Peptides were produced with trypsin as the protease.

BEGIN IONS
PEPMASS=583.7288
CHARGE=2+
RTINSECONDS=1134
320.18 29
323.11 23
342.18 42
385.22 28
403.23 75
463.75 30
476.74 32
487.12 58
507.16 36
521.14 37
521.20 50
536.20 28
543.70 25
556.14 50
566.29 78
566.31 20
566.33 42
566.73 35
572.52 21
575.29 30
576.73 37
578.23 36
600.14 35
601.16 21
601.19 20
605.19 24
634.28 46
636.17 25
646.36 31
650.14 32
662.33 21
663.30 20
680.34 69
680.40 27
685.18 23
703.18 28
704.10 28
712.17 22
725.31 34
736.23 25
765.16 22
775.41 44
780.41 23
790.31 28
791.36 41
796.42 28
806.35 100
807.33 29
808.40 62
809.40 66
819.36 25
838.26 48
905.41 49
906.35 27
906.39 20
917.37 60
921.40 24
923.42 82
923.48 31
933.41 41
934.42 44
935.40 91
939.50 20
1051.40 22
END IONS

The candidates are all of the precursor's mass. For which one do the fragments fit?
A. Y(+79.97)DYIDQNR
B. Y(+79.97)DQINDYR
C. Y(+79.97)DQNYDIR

The peptide is Y(+79.97)DQNYDIR (C). Matched ions (b and y): 2 for A, 4 for B and 7 for C.

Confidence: 0.99
Assignments: 385.22 y3-H2O, 403.23 y3, 487.12 b3, 521.20 int(DQNY), 566.29 y4, 601.16 b4, 662.33 y5-H2O, 663.30 y5-NH3, 680.34 y5, 791.36 y6-NH3, 808.40 y6, 905.41 y7-H2O, 906.39 y7-NH3, 923.42 y7